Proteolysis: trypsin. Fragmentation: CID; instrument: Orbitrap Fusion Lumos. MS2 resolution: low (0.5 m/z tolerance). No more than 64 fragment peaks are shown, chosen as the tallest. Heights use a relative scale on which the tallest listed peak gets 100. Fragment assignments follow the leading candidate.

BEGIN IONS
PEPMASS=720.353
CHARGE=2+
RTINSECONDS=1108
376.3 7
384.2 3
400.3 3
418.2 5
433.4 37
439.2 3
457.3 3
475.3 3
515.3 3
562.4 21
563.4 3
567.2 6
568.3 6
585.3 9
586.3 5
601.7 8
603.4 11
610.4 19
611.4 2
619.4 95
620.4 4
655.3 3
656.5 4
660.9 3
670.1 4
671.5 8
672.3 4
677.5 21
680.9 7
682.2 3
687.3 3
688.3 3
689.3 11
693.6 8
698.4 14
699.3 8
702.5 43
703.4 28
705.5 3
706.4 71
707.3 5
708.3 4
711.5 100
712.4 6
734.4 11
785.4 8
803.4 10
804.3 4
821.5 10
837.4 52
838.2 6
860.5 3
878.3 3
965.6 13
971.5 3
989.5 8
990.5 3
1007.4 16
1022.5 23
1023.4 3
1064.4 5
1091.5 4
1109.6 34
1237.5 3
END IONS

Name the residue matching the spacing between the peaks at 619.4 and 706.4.
A difference of 87.0 is observed; it matches serine (S), residue mass 87.0.

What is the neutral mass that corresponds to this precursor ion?
First m/z − 1.00728, then × 2: 1438.691 Da.

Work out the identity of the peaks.
376.3  y(1)
400.3  b(4)-H2O
418.2  b(4)
433.4  y(2)
457.3  b(5)-H2O
475.3  b(5)
562.4  y(3)
563.4  y(3) iso1
585.3  b(6)-H2O
603.4  b(6)
610.4  y(10)-H2O++
619.4  y(4)
620.4  y(4) iso1
670.1  y(11)++
689.3  y(5)-NH3
706.4  y(5)
707.3  y(5) iso1
711.5  precursor-H2O++
734.4  b(7)
803.4  b(8)-H2O
821.5  b(8)
837.4  y(6)
860.5  b(9)-H2O
878.3  b(9)
965.6  y(7)
989.5  b(10)-H2O
1007.4  b(10)
1022.5  y(8)
1023.4  y(8) iso1
1064.4  b(11)
1091.5  y(9)-H2O
1109.6  y(9)

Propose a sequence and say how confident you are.
TTQSGQMSGEGK(+229.16)
P(correct): 99%